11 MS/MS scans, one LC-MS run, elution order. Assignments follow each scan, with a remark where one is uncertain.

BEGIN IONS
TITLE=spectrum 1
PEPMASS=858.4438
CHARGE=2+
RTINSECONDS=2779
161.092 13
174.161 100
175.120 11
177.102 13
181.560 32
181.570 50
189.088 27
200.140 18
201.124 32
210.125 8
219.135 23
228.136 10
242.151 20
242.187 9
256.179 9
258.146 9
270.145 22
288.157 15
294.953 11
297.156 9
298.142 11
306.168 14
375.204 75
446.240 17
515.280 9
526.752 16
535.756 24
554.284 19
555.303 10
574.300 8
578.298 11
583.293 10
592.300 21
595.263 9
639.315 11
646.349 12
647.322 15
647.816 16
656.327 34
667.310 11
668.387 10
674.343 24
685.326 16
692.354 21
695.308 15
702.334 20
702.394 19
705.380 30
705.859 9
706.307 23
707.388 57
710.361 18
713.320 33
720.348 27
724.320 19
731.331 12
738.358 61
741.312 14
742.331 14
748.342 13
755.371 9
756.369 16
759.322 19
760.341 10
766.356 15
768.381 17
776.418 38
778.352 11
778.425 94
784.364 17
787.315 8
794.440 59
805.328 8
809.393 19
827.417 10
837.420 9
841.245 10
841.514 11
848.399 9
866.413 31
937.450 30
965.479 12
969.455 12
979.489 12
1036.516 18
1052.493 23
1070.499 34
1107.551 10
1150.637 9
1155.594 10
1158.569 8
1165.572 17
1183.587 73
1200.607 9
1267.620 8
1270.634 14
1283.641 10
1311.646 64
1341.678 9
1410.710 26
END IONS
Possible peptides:
  GFK(ac)AGAGHSNTLQVSTV - 0.98
Elemental formula: C74H118N22O25 | Error: +5.4 ppm | Bond coverage: 10 of 16 | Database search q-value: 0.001
Ion assignments: {"177.10": "a2", "201.12": "y2-H2O", "219.14": "y2", "288.16": "y3-H2O", "306.17": "y3", "375.20": "b3", "446.24": "b4", "515.28": "y5-H2O", "526.75": "b11-H2O²⁺", "535.76": "b11²⁺", "574.30": "b6", "583.29": "b12-H2O²⁺", "592.30": "b12²⁺", "647.32": "b13-H2O²⁺", "647.82": "b13-NH3²⁺", "656.33": "b13²⁺", "705.86": "b14²⁺", "768.38": "b8", "969.46": "b10", "1052.49": "b11-H2O", "1070.50": "b11", "1155.59": "a12", "1165.57": "b12-H2O", "1183.59": "b12", "1270.63": "y13", "1311.65": "b13", "1341.68": "y14", "1410.71": "b14"}

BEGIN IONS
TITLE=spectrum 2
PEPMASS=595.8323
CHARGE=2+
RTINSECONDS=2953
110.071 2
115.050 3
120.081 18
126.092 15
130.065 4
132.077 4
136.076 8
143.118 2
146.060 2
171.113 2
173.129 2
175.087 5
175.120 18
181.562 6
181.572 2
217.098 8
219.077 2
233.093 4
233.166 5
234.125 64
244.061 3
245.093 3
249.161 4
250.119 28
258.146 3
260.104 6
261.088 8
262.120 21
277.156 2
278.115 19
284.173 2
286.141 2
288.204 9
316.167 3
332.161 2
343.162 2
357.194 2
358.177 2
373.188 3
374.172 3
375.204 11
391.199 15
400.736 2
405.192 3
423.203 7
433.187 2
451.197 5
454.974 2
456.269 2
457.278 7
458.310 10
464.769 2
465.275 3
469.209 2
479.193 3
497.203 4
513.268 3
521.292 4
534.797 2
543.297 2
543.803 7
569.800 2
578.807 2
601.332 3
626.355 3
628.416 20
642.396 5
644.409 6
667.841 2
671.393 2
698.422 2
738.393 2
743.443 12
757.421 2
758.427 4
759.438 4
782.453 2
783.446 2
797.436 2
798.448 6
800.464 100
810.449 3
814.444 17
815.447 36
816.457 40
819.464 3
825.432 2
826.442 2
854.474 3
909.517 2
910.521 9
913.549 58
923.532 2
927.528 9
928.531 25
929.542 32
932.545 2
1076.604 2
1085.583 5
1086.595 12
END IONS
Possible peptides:
  NFLGDKK(succ)IR - 0.45
  NFLGDK(succ)KIR - 0.40
Same sequence; the site is what is uncertain.
Ion assignments under the best match: {"120.08": "imm F", "175.12": "y1", "234.13": "a2", "245.09": "b2-NH3", "262.12": "b2", "286.14": "internal-LGD", "288.20": "y2", "357.19": "b3-H2O", "358.18": "b3-NH3", "375.20": "b3", "456.27": "y7-H2O²⁺", "465.28": "y7²⁺", "644.41": "y4", "759.44": "y5", "798.45": "y6-H2O", "816.46": "y6", "929.54": "y7", "1076.60": "y8"}

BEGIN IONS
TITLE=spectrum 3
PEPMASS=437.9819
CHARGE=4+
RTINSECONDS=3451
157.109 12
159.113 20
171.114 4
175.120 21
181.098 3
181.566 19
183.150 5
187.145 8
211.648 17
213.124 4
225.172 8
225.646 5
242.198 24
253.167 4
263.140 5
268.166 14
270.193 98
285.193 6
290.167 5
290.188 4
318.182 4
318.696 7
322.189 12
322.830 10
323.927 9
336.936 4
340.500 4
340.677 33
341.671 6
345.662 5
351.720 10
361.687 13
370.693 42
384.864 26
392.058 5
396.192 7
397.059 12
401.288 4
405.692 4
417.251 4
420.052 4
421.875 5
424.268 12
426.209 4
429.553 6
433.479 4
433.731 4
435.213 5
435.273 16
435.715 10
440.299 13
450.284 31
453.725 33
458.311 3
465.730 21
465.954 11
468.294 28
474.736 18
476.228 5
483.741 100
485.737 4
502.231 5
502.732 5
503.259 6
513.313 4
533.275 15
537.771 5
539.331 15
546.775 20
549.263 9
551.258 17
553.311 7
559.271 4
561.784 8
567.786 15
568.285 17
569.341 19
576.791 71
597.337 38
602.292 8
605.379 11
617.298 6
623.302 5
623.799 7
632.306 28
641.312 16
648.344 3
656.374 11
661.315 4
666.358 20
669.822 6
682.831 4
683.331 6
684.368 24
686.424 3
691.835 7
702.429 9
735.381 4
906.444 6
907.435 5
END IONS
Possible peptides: unassigned

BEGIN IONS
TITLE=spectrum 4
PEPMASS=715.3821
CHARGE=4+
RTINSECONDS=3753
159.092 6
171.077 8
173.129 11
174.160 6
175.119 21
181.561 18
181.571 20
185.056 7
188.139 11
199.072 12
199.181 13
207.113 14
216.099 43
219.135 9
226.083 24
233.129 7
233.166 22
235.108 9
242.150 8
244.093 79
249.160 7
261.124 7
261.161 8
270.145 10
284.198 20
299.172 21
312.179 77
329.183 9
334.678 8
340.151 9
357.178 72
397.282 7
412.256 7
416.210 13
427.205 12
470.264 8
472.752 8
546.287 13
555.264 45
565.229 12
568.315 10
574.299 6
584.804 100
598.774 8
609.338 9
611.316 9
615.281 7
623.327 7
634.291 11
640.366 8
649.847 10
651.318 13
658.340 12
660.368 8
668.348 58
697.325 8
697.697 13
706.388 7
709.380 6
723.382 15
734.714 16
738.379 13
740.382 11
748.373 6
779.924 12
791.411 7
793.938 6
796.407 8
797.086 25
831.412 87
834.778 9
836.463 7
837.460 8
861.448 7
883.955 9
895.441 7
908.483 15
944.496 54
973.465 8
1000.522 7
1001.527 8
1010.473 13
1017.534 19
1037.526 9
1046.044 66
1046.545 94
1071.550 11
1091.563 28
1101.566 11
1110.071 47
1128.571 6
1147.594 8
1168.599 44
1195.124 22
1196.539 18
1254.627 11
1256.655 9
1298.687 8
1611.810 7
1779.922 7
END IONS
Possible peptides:
  NELIK(ac)QGPK(ac)RPTSAYFLYLQDHR - 0.90
Elemental formula: C130H200N36O37 | Error: +4.1 ppm | Bond coverage: 16 of 22 | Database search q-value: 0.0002
Ion assignments: {"175.12": "y1", "207.11": "internal-AY-CO", "216.10": "a2", "226.08": "b2-H2O", "233.17": "internal-FL-CO", "235.11": "internal-AY", "242.15": "internal-LQ", "244.09": "b2", "261.16": "internal-FL", "284.20": "internal-IK(ac)", "299.17": "internal-K(ac)Q", "312.18": "y2", "329.18": "a3", "334.68": "y5²⁺", "340.15": "b3-NH3", "357.18": "b3", "397.28": "internal-LIK(ac)", "412.26": "internal-IK(ac)Q", "416.21": "y6²⁺", "427.21": "y3", "470.26": "b4", "472.75": "y7²⁺", "546.29": "y8²⁺", "555.26": "y4", "640.37": "b5", "651.32": "y5-NH3", "668.35": "y5", "697.70": "y17³⁺", "740.38": "y18³⁺", "748.37": "y12-H2O²⁺", "793.94": "b14-H2O²⁺", "797.09": "y19³⁺", "831.41": "y6", "834.78": "y20³⁺", "883.96": "y14²⁺", "944.50": "y7", "1017.53": "y16²⁺", "1037.53": "y17-NH3²⁺", "1046.04": "y17²⁺", "1046.55": "y17²⁺ iso1", "1091.56": "y8", "1101.57": "y18-NH3²⁺", "1110.07": "y18²⁺", "1195.12": "y19²⁺", "1254.63": "y9"}

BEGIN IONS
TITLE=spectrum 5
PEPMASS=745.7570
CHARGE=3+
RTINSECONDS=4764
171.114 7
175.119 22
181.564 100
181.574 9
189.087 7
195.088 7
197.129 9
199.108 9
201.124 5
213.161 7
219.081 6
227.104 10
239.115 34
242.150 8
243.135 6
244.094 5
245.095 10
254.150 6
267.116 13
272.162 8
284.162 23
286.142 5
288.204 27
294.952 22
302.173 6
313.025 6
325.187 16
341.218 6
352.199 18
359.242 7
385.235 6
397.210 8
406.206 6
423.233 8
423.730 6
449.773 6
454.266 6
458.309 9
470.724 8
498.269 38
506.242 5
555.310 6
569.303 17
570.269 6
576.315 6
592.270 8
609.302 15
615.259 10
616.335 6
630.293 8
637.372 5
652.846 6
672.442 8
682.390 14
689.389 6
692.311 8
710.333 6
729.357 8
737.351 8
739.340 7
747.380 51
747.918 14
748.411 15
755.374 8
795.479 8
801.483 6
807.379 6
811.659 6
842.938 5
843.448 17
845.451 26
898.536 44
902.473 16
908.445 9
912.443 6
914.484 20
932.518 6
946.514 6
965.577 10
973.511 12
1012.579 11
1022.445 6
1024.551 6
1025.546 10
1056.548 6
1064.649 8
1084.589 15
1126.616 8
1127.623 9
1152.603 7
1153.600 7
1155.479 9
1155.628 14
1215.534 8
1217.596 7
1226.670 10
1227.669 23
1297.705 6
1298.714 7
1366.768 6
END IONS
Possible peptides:
  EITALAPSSMK(ac)VK(ac)IIAPPER - 0.40
Ion assignments: {"175.12": "y1", "243.14": "b2", "397.21": "b4-H2O", "498.27": "y4", "569.30": "y5", "682.39": "y6", "795.48": "y7", "965.58": "y8", "1064.65": "y9", "1153.60": "b11-H2O"}

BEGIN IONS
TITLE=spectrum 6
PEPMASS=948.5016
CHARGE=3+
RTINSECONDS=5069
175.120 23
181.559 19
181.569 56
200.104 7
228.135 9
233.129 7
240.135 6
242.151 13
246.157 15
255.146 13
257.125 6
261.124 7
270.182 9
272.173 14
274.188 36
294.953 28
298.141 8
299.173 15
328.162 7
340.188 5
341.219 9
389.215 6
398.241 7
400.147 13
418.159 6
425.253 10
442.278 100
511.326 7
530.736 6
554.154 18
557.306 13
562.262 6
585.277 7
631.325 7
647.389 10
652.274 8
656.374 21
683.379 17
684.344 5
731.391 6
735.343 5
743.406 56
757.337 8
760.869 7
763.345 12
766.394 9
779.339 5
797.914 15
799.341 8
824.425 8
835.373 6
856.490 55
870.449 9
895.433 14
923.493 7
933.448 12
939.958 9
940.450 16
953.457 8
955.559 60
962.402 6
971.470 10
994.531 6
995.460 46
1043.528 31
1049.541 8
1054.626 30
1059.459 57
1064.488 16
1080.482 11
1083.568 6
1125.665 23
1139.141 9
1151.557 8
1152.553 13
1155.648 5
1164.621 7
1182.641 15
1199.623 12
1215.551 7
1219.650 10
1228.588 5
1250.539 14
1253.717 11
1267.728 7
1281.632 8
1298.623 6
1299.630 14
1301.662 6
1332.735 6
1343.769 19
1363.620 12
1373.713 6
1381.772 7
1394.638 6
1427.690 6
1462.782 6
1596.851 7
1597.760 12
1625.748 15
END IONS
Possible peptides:
  GDGTSPIETISK(ac)AYGAQAVVISVDPK(ac)R - 0.90
Elemental formula: C124H203N33O43 | Error: +4.1 ppm | Bond coverage: 14 of 26 | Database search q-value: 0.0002
Ion assignments: {"175.12": "y1", "257.13": "internal-GAQ", "270.18": "internal-AVV", "299.17": "internal-QAV", "328.16": "internal-GAQA", "340.19": "internal-PIE", "398.24": "internal-QAVV", "400.15": "b5-H2O", "418.16": "b5", "425.25": "y3-NH3", "442.28": "y3", "557.31": "y4", "656.37": "y5", "743.41": "y6", "757.34": "b8", "856.49": "y7", "895.43": "b18²⁺", "953.46": "b10-H2O", "955.56": "y8", "971.47": "b10", "1054.63": "y9", "1125.67": "y10", "1253.72": "y11", "1281.63": "b13-H2O", "1381.77": "y13"}

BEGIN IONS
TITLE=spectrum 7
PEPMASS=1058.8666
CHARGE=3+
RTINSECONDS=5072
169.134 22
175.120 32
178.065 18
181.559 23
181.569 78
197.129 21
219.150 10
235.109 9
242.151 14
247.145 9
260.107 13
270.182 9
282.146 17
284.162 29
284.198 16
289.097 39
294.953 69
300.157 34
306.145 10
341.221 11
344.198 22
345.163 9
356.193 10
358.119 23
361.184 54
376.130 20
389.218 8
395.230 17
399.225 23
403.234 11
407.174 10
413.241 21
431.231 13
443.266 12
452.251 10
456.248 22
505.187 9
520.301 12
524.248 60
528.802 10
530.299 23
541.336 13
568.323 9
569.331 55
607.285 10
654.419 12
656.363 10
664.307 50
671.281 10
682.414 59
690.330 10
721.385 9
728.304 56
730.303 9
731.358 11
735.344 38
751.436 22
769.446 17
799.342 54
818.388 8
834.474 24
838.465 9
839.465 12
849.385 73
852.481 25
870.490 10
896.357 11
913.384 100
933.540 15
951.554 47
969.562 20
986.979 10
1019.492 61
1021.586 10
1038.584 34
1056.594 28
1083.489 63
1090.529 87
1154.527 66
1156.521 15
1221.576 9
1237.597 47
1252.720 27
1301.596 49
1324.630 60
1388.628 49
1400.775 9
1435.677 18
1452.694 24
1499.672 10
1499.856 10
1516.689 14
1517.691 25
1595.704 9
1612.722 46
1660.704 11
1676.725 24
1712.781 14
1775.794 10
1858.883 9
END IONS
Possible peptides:
  LGVEK(ac)LSTVSPVFVC(cam)QSFAK(ac)NAGM(ox)YGER - 0.90
Elemental formula: C140H220N36O44S2 | Error: +8.0 ppm | Bond coverage: 23 of 27 | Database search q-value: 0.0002
Ion assignments: {"169.13": "internal-PV-CO", "175.12": "y1", "197.13": "internal-PV", "219.15": "internal-VF-CO", "235.11": "internal-SF", "242.15": "internal-AK(ac)", "247.15": "internal-VF", "260.11": "internal-VC(cam)", "270.18": "b3", "282.15": "internal-EK(ac)-H2O", "284.16": "internal-VSP", "284.20": "internal-K(ac)L", "289.10": "internal-C(cam)Q", "300.16": "internal-EK(ac)", "306.15": "internal-SFA", "344.20": "internal-PVF", "356.19": "internal-AK(ac)N", "358.12": "internal-C(cam)QS-H2O", "361.18": "y3", "376.13": "internal-C(cam)QS", "389.22": "internal-FAK(ac)", "395.23": "internal-EK(ac)L-H2O", "399.23": "b4", "407.17": "internal-FVC(cam)", "413.24": "internal-EK(ac)L", "431.23": "internal-SPVF", "443.27": "internal-PVFV", "456.25": "internal-GVEK(ac)", "524.25": "y4", "528.80": "b10²⁺", "541.34": "a5", "568.32": "b11-H2O²⁺", "569.33": "b5", "607.29": "y5-CH4SO", "654.42": "a6", "664.31": "y6-CH4SO", "671.28": "y5", "682.41": "b6", "728.30": "y6", "731.36": "internal-PVFVC(cam)Q", "735.34": "y7-CH4SO", "751.44": "b7-H2O", "769.45": "b7", "799.34": "y7", "849.39": "y8-CH4SO", "852.48": "b8-H2O", "870.49": "b8", "896.36": "y8-NH3", "913.38": "y8", "951.55": "b9-H2O", "969.56": "b9", "1019.49": "y9-CH4SO", "1038.58": "b10-H2O", "1056.59": "b10", "1083.49": "y9", "1090.53": "y10-CH4SO", "1154.53": "y10", "1237.60": "y11-CH4SO", "1252.72": "b12", "1301.60": "y11", "1324.63": "y12-CH4SO", "1388.63": "y12", "1452.69": "y13-CH4SO", "1499.67": "y13-NH3", "1516.69": "y13", "1517.69": "y13 iso1", "1612.72": "y14-CH4SO", "1676.73": "y14", "1775.79": "y15"}

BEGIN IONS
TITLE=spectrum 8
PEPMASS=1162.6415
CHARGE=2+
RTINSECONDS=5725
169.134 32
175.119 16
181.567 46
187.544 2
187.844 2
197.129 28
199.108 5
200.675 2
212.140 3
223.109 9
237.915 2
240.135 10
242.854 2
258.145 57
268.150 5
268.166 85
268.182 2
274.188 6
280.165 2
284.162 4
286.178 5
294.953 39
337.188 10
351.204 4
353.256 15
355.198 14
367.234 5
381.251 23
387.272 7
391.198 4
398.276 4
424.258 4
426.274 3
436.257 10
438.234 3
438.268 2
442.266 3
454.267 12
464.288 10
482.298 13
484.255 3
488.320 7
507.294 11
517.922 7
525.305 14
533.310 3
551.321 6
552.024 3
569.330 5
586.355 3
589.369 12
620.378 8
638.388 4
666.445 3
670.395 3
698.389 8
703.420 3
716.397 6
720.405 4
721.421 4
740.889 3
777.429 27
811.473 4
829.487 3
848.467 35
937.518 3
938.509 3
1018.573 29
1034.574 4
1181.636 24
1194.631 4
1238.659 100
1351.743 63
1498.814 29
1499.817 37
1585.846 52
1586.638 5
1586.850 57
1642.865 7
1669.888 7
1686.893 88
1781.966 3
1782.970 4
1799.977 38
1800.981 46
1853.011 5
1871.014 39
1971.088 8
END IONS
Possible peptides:
  SK(ac)PVALTSFLGYK(ac)AGMTTIVR - 0.90
Elemental formula: C106H174N26O30S | Error: +3.2 ppm | Bond coverage: 19 of 20 | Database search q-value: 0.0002
Ion assignments: {"169.13": "internal-PV-CO", "175.12": "y1", "197.13": "internal-PV", "240.14": "b2-H2O", "258.15": "b2", "268.17": "internal-K(ac)P", "274.19": "y2", "286.18": "internal-ALT", "337.19": "b3-H2O", "355.20": "b3", "367.23": "internal-K(ac)PV", "381.25": "internal-PVAL", "387.27": "y3", "391.20": "internal-GYK(ac)", "426.27": "a4", "436.26": "b4-H2O", "454.27": "b4", "482.30": "internal-PVALT", "488.32": "y4", "507.29": "b5-H2O", "525.31": "b5", "569.33": "internal-PVALTS", "589.37": "y5", "620.38": "b6-H2O", "638.39": "b6", "720.41": "y6", "721.42": "b7-H2O", "777.43": "y7", "848.47": "y8", "1018.57": "y9", "1181.64": "y10", "1238.66": "y11", "1351.74": "y12", "1498.81": "y13", "1499.82": "y13 iso1", "1585.85": "y14", "1586.85": "b15-H2O", "1686.89": "y15", "1781.97": "y16-H2O", "1782.97": "y16-H2O iso1", "1799.98": "y16", "1800.98": "y16 iso1", "1853.01": "y17-H2O", "1871.01": "y17"}

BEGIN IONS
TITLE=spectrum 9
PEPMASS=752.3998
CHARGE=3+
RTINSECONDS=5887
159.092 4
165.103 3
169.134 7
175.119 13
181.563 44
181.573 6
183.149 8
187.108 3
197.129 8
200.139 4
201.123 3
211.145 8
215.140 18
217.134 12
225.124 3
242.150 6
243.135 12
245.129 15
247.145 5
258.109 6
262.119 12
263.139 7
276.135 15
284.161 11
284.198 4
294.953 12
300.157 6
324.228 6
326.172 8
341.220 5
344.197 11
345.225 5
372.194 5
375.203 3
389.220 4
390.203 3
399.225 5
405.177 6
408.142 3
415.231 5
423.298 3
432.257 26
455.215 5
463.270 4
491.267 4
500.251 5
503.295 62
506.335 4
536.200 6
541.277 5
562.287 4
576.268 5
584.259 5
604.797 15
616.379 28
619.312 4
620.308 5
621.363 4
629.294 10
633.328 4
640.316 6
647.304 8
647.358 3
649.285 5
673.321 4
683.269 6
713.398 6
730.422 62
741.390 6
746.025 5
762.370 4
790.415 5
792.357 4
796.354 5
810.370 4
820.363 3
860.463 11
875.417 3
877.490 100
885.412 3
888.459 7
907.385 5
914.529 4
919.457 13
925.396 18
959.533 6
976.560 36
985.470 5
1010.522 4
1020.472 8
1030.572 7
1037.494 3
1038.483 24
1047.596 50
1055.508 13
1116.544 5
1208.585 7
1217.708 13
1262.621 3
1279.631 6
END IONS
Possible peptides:
  ELFQEYDIK(ac)AVFNLASK(ac)R - 0.90
Elemental formula: C104H159N25O31 | Error: +6.3 ppm | Bond coverage: 15 of 17 | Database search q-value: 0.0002
Ion assignments: {"175.12": "y1", "215.14": "a2", "225.12": "b2-H2O", "242.15": "internal-K(ac)A", "243.14": "b2", "247.15": "internal-VF", "258.11": "internal-QE", "262.12": "internal-FN", "276.14": "internal-FQ", "284.20": "internal-IK(ac)", "341.22": "internal-K(ac)AV", "345.23": "y2", "372.19": "b3-H2O", "375.20": "internal-FNL", "389.22": "internal-LFQ", "390.20": "b3", "399.23": "internal-DIK(ac)", "405.18": "internal-FQE", "408.14": "internal-EYD", "415.23": "y3-NH3", "432.26": "y3", "500.25": "b4-H2O", "503.30": "y4", "536.20": "internal-QEYD", "562.29": "internal-YDIK(ac)", "604.80": "b9²⁺", "616.38": "y5", "619.31": "a5", "629.29": "b5-H2O", "640.32": "b10²⁺", "647.30": "b5", "713.40": "y6-NH3", "730.42": "y6", "792.36": "b6-H2O", "810.37": "b6", "860.46": "y7-NH3", "877.49": "y7", "907.39": "b7-H2O", "925.40": "b7", "959.53": "y8-NH3", "976.56": "y8", "1020.47": "b8-H2O", "1030.57": "y9-NH3", "1038.48": "b8", "1047.60": "y9", "1208.59": "b9", "1217.71": "y10", "1279.63": "b10"}

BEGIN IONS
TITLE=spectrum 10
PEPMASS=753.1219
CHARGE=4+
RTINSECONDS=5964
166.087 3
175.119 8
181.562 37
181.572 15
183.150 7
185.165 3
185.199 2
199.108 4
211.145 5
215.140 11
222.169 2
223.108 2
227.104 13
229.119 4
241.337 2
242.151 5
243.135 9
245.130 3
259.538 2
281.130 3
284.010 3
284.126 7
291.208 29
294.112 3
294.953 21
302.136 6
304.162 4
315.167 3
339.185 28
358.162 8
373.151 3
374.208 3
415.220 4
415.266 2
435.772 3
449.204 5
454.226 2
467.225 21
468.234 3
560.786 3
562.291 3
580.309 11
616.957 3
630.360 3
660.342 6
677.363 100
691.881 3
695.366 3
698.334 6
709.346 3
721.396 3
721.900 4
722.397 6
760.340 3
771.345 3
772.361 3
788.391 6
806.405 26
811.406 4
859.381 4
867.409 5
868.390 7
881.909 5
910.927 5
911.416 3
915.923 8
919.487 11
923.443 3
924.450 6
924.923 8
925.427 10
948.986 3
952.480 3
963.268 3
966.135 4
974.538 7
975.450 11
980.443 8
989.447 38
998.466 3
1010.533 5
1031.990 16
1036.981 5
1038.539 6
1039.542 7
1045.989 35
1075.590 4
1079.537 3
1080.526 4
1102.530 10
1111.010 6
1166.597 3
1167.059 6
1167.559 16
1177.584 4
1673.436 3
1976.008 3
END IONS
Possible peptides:
  IEDLVEKT(ph)ILEDGPESELLEPLYER - 0.55
  IEDLVEKTILEDGPES(ph)ELLEPLYER - 0.30
Same sequence; the site is what is uncertain.
Ion assignments under the best match: {"175.12": "y1", "183.15": "internal-PL-CO", "199.11": "internal-PE-CO", "211.15": "internal-PL", "215.14": "a2", "227.10": "internal-PE", "229.12": "internal-DL", "243.14": "b2", "284.13": "internal-GPE", "304.16": "y2", "339.19": "y5²⁺", "358.16": "b3", "374.21": "internal-PLY", "467.23": "y3", "580.31": "y4", "660.34": "y5-NH3", "677.36": "y5", "788.39": "y6-H2O", "806.41": "y6", "915.92": "b16-H2O²⁺", "919.49": "y7", "924.92": "b16²⁺", "925.43": "b16²⁺ iso1", "966.14": "y24³⁺", "980.44": "b17-H2O²⁺", "989.45": "b17²⁺", "1036.98": "b18-H2O²⁺", "1045.99": "b18²⁺", "1102.53": "b19²⁺", "1166.60": "b21-H3PO4²⁺", "1167.06": "b20²⁺", "1167.56": "b20²⁺ iso1"}

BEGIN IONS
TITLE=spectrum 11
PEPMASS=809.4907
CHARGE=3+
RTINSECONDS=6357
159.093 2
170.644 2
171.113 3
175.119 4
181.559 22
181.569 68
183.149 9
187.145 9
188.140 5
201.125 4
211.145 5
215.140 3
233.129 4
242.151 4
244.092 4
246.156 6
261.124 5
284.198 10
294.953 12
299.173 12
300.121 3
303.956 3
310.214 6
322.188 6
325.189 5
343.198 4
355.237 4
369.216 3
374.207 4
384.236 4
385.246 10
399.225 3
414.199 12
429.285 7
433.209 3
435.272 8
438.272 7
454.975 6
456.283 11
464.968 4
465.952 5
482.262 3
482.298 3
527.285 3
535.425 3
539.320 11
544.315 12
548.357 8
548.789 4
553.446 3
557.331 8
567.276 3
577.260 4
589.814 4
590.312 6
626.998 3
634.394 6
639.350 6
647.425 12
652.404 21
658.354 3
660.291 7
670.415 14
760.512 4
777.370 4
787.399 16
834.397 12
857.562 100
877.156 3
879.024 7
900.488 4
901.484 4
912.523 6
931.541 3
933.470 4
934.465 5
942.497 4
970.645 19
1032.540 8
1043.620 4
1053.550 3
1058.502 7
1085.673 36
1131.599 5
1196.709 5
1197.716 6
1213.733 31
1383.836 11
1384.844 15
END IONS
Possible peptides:
  TIK(ac)ATLPYIK(ac)QDIPIVIIFR - 0.90
Elemental formula: C117H192N26O29 | Error: +6.3 ppm | Bond coverage: 17 of 19 | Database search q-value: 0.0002
Ion assignments: {"175.12": "y1", "183.15": "internal-LP-CO", "187.15": "a2", "211.15": "internal-LP", "215.14": "b2", "233.13": "internal-PY-CO", "242.15": "internal-K(ac)A", "244.09": "internal-QD", "261.12": "internal-PY", "284.20": "internal-IK(ac)", "299.17": "internal-K(ac)Q", "310.21": "internal-PIV", "322.19": "y2", "325.19": "internal-K(ac)AT-H2O", "343.20": "internal-K(ac)AT", "355.24": "internal-IK(ac)A", "374.21": "internal-LPY", "384.24": "b7²⁺", "385.25": "b3", "414.20": "internal-K(ac)QD", "429.29": "y7²⁺", "435.27": "y3", "438.27": "b4-H2O", "456.28": "b4", "527.29": "internal-IK(ac)QD", "539.32": "b5-H2O", "544.32": "internal-PYIK(ac)", "548.36": "y4", "557.33": "b5", "647.43": "y5", "652.40": "b6-H2O", "670.42": "b6", "760.51": "y6", "787.40": "internal-PYIK(ac)QD", "857.56": "y7", "879.02": "y14²⁺", "912.52": "b8-H2O", "931.54": "b16-NH3²⁺", "970.65": "y8", "1043.62": "b9", "1085.67": "y9", "1213.73": "b10", "1383.84": "y11", "1384.84": "y11 iso1"}

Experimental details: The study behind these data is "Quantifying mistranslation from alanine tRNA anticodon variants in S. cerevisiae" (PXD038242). Origin (species): Saccharomyces cerevisiae. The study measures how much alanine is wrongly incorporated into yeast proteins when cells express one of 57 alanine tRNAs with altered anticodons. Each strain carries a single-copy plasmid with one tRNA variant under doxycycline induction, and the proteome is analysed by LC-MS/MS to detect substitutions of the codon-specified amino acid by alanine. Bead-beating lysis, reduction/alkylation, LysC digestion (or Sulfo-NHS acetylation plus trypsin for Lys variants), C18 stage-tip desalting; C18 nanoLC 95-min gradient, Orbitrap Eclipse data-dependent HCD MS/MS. Experimental condition: material: cells; medium: medium lacking leucine and uracil. Proteolytic enzyme: trypsin. Fragmentation: HCD; instrument: Orbitrap Eclipse.